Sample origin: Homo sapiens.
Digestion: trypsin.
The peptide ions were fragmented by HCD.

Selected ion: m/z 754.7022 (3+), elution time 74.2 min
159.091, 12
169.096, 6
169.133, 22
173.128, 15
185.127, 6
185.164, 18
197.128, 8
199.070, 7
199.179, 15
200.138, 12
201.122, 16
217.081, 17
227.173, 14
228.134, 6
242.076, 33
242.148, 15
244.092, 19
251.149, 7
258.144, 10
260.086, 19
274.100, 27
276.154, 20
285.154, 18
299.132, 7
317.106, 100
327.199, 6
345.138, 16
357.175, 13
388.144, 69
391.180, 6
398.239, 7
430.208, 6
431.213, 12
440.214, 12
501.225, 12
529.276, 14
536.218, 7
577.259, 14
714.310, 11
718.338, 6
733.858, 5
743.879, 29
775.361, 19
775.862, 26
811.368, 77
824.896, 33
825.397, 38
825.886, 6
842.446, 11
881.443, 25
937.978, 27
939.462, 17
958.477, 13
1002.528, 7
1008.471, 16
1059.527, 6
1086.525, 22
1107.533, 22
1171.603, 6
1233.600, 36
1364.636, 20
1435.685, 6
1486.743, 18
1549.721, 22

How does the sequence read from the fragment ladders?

The precursor has m/z 754.7022 and charge 3+, which gives a neutral mass of 2261.085 Da.

y ladder as read from the C-terminus, with water plus a proton (19.018) as the base:
y2 276.154: +257.136 = possibly A + W, or E + K, or R + T
y3 391.180: +115.026 = D
y4 577.259: +186.079 = W
y5 714.310: +137.051 = H
y6 811.368: +97.058 = P
y7 939.462: +128.094 = K
y8 1086.525: +147.063 = F
y9 1233.600: +147.075 = F
y10 1364.636: +131.036 = M
y11 1435.685: +71.049 = A
y12 1549.721: +114.036 = N
Between the last y ion and the whole peptide (MH+): 712.37 = residues left unassigned

b series, read from the N-terminus, starting from a proton (1.007):
b 260.086: +259.079 = residues left unassigned
b 317.106: +57.020 = G
b 388.144: +71.038 = A
b 501.225: +113.081 = L/I

Across the two ladders, b 501.225 to the complement of y 1549.721: 212.15 = possibly L/I + V

Sequence with mass gaps: [gap 259.079]GAL[gap 212.15]NAMFFKPHWD[gap 257.136]. I and L are not distinguished.

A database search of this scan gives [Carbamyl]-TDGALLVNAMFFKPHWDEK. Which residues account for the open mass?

The gap of 259.079 is [Carbamyl]-TD, calculated 259.080.
The gap of 212.15 is LV, calculated 212.152.
The gap of 257.136 is EK, calculated 257.138.
Calculated mass 2261.094 Da; observed 2261.085 Da.

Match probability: 0.99
Annotated peaks: 276.15 = y2 | 391.18 = y3 | 577.26 = y4 | 714.31 = y5 | 811.37 = y6 | 939.46 = y7 | 1086.53 = y8 | 1233.60 = y9 | 1364.64 = y10 | 1435.69 = y11 | 718.34 = y11^2 | 1549.72 = y12 | 775.36 = y12^2 | 824.90 = y13^2 | 881.44 = y14^2 | 937.98 = y15^2 | 1059.53 = y18^2 | 260.09 = b2 | 317.11 = b3 | 388.14 = b4 | 501.23 = b5 | 258.14 = y2-H2O | 242.08 = b2-H2O | 185.13 = internal-AL | 199.18 = internal-LL-CO | 227.17 = internal-LL | 242.15 = internal-GAL | 244.09 = internal-DGA | 285.15 = internal-VNA | 327.20 = internal-LVN | 357.18 = internal-DGAL | 398.24 = internal-LVNA | 536.22 = internal-PHWD | 159.09 = imm. W | 775.86 = y12^2 iso1 | 825.40 = y13^2 iso1